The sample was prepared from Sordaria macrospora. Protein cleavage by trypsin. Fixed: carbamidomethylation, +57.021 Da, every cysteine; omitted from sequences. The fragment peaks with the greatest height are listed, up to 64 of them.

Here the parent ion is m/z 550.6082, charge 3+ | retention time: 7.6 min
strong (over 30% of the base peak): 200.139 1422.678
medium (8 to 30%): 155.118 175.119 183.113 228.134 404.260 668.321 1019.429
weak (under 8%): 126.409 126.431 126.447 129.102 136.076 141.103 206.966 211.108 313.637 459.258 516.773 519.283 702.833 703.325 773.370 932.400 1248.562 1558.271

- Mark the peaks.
  175.119 [y1 +R]; 404.260 [y3 +TK]; 519.283 [y4 +D]; 459.258 [y7^2 +RLE]; 516.773 [y8^2 +D]; 668.321 [y11^2 +SSE]; 1422.678 [y12 +S]; 228.134 [b2 +NI]; 702.833 [y12-H2O^2]; 703.325 [y12-NH3^2]; 211.108 [b2-NH3]; 200.139 [a2]

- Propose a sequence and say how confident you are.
  NISSSEDRLEDTKR (confidence 0.99)

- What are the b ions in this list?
  b2.

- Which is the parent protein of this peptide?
  PX domain-containing protein (SMACR_01604, A0A8S9A2C1), residues 176 to 189.